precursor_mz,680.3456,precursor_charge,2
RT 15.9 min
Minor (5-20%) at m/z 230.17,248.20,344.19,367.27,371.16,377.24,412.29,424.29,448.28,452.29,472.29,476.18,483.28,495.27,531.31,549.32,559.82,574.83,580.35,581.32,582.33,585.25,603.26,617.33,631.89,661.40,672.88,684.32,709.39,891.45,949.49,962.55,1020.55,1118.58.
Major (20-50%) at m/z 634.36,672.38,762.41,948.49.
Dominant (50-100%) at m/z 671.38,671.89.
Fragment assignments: y2 = 248.20, y3 = 377.24, y4 = 448.28, y5 = 634.36, y6 = 762.41, y7 = 891.45, y8 = 948.49, y9 2+ = 531.31, y10 = 1118.58, y10 2+ = 559.82, b4 = 412.29, y2-H2O = 230.17, y5-NH3 = 617.33, b5-NH3 = 452.29, b6-H2O = 580.35, b7-NH3 = 709.39, prec-H2O 2+ = 671.38, y8 13C = 949.49
Shortlist:
* QLGLGEQWAETK (prob. 0.99)
PTMs: none; Chemical formula: C60H94N16O20; Theoretical neutral mass: 1358.6830 Da; Precursor error: -4.7 ppm; Share of listed intensity explained: 56%; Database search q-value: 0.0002; Peptide ends: one end was not made by the enzyme; Stretches of unproven order: Q1-L2, T11-K12

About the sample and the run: Biological source: Saccharomyces cerevisiae. Conditions of this sample: strain: BY4741; material: isolated vacuoles; genotype: wild type; time: stationary phase. The proteins underwent trypsin digestion. MS2 resolution: low (0.5 m/z tolerance).